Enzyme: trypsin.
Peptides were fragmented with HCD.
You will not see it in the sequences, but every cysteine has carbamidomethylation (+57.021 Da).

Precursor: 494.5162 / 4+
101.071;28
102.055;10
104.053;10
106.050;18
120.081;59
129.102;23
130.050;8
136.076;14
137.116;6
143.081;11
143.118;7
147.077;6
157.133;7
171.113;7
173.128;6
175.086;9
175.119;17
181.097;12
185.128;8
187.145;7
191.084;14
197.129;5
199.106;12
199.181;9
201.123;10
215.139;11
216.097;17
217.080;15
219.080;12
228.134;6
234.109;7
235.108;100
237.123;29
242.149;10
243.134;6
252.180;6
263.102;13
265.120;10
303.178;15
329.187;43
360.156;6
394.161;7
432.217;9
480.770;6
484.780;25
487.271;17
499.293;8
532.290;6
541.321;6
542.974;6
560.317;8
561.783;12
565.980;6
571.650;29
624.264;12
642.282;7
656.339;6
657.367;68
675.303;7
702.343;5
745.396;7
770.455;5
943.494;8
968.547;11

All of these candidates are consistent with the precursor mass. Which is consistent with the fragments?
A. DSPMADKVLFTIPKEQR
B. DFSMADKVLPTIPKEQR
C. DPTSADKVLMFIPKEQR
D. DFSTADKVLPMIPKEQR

B. Matched b and y ions: 7 for A, 12 for B, 7 for C and 9 for D.

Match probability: 0.99
Fragment ions: imm Q = 101.071, imm E = 102.055, imm M = 104.053, imm F = 120.081, int PT-CO = 171.113, y1 = 175.119, int PT-H2O = 181.097, int TI-CO = 187.145, int SM-CO = 191.084, int TI-H2O = 197.129, int PT = 199.106, int TI = 215.139, int SM = 219.080, a2 = 235.108, b2 = 263.102, y2 = 303.178, y5++ = 329.187, y3 = 432.217, y8++ = 484.780, y9++ = 541.321, y4 = 560.317, y15+++ = 571.650, y5 = 657.367, y6 = 770.455, y8 = 968.547